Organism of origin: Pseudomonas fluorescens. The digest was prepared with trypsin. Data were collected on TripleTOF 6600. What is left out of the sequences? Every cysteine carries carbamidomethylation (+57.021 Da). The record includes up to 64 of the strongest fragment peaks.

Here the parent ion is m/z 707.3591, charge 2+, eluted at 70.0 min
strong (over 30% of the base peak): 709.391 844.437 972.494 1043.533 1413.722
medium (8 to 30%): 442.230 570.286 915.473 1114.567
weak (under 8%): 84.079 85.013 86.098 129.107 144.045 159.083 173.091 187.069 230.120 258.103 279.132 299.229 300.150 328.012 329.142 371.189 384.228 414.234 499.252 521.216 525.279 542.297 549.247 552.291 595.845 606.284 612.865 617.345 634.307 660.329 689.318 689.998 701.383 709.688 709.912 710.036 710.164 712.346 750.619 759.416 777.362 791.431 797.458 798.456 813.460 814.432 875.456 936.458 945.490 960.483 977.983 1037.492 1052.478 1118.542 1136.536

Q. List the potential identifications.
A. DALAAGAPILCDAR
Est. probability: 99%

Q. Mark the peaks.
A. 86.098: immonium L/I; 187.069: b2; 371.189: b4; 414.234: a5; 442.230: b5; 499.252: b6; 521.216: y4; 542.297: a7; 570.286: b7; 634.307: y5; 844.437: y7; 915.473: y8; 972.494: y9; 1043.533: y10; 1114.567: y11; 1413.722: parent

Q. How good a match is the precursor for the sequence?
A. Calculated m/z: 707.3614; error: -3.2 ppm.

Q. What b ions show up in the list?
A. b2, b4, b5, b6 and b7.

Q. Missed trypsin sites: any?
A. No missed cleavages.